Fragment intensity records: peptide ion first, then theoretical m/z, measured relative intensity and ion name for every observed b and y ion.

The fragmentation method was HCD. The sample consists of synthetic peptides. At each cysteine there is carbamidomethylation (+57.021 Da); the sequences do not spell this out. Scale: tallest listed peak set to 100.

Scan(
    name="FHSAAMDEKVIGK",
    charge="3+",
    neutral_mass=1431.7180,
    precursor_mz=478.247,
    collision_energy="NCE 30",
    peak_mz=[147.113, 204.134, 272.694, 285.135, 317.218, 337.216, 372.167, 416.287, 443.204, 460.250, 495.768, 509.227, 514.241, 531.287, 544.382, 558.761, 574.803, 615.303, 643.332, 643.814, 645.281, 673.424, 760.308, 788.451, 889.351, 919.492, 990.529],
    int=[38, 55, 7, 100, 27, 27, 10, 29, 9, 17, 27, 5, 26, 18, 14, 9, 57, 11, 13, 10, 14, 11, 21, 36, 14, 16, 10],
    annotation=["y1", "y2", "y5^2+", "b2", "y3", "y6^2+", "b3", "y4", "b4", "y8^2+", "y9^2+", "b9^2+", "b5", "y10^2+", "y5", "b10^2+", "y11^2+", "b11^2+", "y12^2+", "b12^2+", "b6", "y6", "b7", "y7", "b8", "y8", "y9"]
)

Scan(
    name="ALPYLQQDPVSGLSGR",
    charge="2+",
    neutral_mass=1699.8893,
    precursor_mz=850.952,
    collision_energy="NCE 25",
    peak_mz=[185.128, 232.140, 282.181, 319.172, 445.245, 489.278, 558.329, 576.310, 628.833, 686.387, 758.891, 772.431, 814.446, 815.433, 887.458, 929.473, 1015.517, 1143.575, 1256.659, 1419.723, 1516.775],
    int=[1, 1, 2, 4, 4, 2, 5, 4, 2, 2, 100, 14, 2, 2, 7, 2, 6, 8, 4, 1, 2],
    annotation=["b2", "y2", "b3", "y3", "b4", "y5", "b5", "y6", "y12^2+", "b6", "y14^2+", "y8", "b7", "y15^2+", "y9", "b8", "y10", "y11", "y12", "y13", "y14"]
)

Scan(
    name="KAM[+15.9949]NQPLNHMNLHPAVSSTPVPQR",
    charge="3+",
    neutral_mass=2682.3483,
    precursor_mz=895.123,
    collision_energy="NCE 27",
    peak_mz=[704.845, 773.374, 871.463, 885.957, 1048.047, 1138.621],
    int=[20, 80, 10, 10, 20, 100],
    annotation=["b12^2+", "b13^2+", "y8", "y16^2+", "y19^2+", "y11"]
)

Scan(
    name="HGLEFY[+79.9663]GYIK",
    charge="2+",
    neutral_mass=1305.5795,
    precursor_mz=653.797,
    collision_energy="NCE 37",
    peak_mz=[147.113, 195.088, 260.197, 308.172, 414.160, 423.260, 437.214, 480.282, 584.283, 723.311, 827.312, 870.380, 884.334, 999.422, 1047.397, 1112.506, 1160.481, 1169.528],
    int=[83, 100, 39, 28, 6, 12, 39, 26, 43, 21, 23, 22, 83, 5, 52, 14, 6, 36],
    annotation=["y1", "b2", "y2", "b3", "b6^2+", "y3", "b4", "y4", "b5", "y5", "b6", "y6", "b7", "y7", "b8", "y8", "b9", "y9"]
)

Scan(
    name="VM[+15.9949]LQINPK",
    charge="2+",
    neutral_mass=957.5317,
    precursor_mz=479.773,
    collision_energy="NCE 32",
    peak_mz=[147.113, 244.166, 247.111, 356.721, 358.208, 360.195, 430.239, 471.293, 488.254, 599.351, 601.338, 712.435, 859.471],
    int=[5, 45, 34, 3, 31, 8, 8, 26, 5, 30, 2, 100, 20],
    annotation=["y1", "y2", "b2", "y6^2+", "y3", "b3", "y7^2+", "y4", "b4", "y5", "b5", "y6", "y7"]
)

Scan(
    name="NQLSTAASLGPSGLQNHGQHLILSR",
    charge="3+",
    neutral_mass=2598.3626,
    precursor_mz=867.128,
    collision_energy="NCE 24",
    peak_mz=[175.119, 243.109, 262.151, 356.193, 375.235, 443.225, 488.319, 615.310, 651.855, 686.347, 736.908, 738.462, 773.379, 780.424, 828.950, 838.921, 857.461, 886.463, 914.003, 923.542, 943.484, 957.519, 993.037, 1028.556, 1079.080, 1122.596, 1174.644, 1179.138],
    int=[3, 70, 3, 38, 4, 12, 3, 6, 3, 6, 3, 3, 4, 1, 36, 3, 100, 1, 27, 3, 4, 56, 64, 38, 44, 83, 1, 55],
    annotation=["y1", "b2", "y2", "b3", "y3", "b4", "y4", "b6", "y11^2+", "b7", "y13^2+", "y6", "b8", "y14^2+", "y15^2+", "b17^2+", "y16^2+", "b9", "y17^2+", "y8", "b10", "y18^2+", "y19^2+", "y20^2+", "y21^2+", "y22^2+", "y10", "y23^2+"]
)

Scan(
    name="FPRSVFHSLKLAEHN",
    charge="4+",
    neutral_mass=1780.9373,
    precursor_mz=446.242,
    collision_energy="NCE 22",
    peak_mz=[133.061, 436.232, 456.251, 470.199, 524.780, 545.630, 550.635, 600.338],
    int=[20, 20, 40, 20, 40, 100, 40, 20],
    annotation=["y1", "b7^2+", "y8^2+", "y4", "y9^2+", "y14^3+", "b14^3+", "b10^2+"]
)

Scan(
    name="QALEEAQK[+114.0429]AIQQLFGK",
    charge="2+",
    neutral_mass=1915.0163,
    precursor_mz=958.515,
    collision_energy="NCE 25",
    peak_mz=[147.113, 200.103, 204.134, 313.187, 351.203, 442.230, 464.287, 571.272, 592.345, 642.309, 673.383, 720.404, 726.876, 737.904, 770.368, 783.418, 802.426, 833.488, 856.952, 858.968, 885.463, 894.486, 904.525, 1012.506, 1083.543, 1146.663, 1196.627, 1274.722, 1324.686, 1345.759, 1452.744, 1474.801, 1565.828, 1603.844, 1712.897],
    int=[6, 12, 59, 28, 89, 24, 42, 25, 54, 20, 10, 86, 9, 16, 18, 11, 26, 49, 14, 62, 11, 20, 100, 31, 20, 67, 35, 40, 18, 61, 18, 33, 21, 21, 10],
    annotation=["y1", "b2", "y2", "b3", "y3", "b4", "y4", "b5", "y5", "b6", "y11^2+", "y6", "b12^2+", "y12^2+", "b7", "b13^2+", "y13^2+", "y7", "b14^2+", "y14^2+", "b15^2+", "y15^2+", "y8", "b8", "b9", "y9", "b10", "y10", "b11", "y11", "b12", "y12", "b13", "y13", "b14"]
)

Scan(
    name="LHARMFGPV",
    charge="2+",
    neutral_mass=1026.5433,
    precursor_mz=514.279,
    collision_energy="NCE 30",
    peak_mz=[118.086, 215.139, 251.150, 272.160, 322.187, 378.702, 407.213, 455.739, 457.737, 478.288, 609.329, 706.370, 756.397, 777.408, 813.419, 914.466],
    int=[8, 39, 44, 12, 6, 4, 11, 10, 100, 4, 7, 10, 11, 89, 38, 8],
    annotation=["y1", "y2", "b2", "y3", "b3", "b6^2+", "b7^2+", "b8^2+", "y8^2+", "b4", "b5", "y6", "b6", "y7", "b7", "y8"]
)

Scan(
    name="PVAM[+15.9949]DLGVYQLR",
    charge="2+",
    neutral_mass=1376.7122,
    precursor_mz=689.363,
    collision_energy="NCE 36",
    peak_mz=[175.119, 197.128, 268.166, 288.203, 415.201, 416.262, 530.228, 579.325, 643.312, 678.393, 700.333, 735.415, 799.402, 848.499, 963.526, 1110.561, 1181.598, 1280.667],
    int=[32, 67, 38, 9, 11, 8, 13, 33, 1, 12, 3, 100, 4, 86, 64, 11, 21, 5],
    annotation=["y1", "b2", "b3", "y2", "b4", "y3", "b5", "y4", "b6", "y5", "b7", "y6", "b8", "y7", "y8", "y9", "y10", "y11"]
)

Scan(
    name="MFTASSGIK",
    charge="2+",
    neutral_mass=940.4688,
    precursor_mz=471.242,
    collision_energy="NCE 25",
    peak_mz=[147.113, 279.116, 332.187, 380.164, 404.250, 405.721, 491.282, 562.320, 663.367, 810.436],
    int=[2, 25, 1, 5, 2, 3, 7, 16, 100, 36],
    annotation=["y1", "b2", "y7^2+", "b3", "y4", "y8^2+", "y5", "y6", "y7", "y8"]
)

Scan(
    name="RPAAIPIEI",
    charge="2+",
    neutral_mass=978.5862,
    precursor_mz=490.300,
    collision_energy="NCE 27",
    peak_mz=[132.102, 255.163, 261.145, 303.690, 360.232, 396.235, 424.753, 471.281, 509.319, 606.372, 719.456, 848.499],
    int=[24, 2, 11, 40, 2, 5, 4, 14, 100, 1, 85, 53],
    annotation=["y1", "b5^2+", "y2", "b6^2+", "b7^2+", "b4", "b8^2+", "y4", "b5", "b6", "b7", "b8"]
)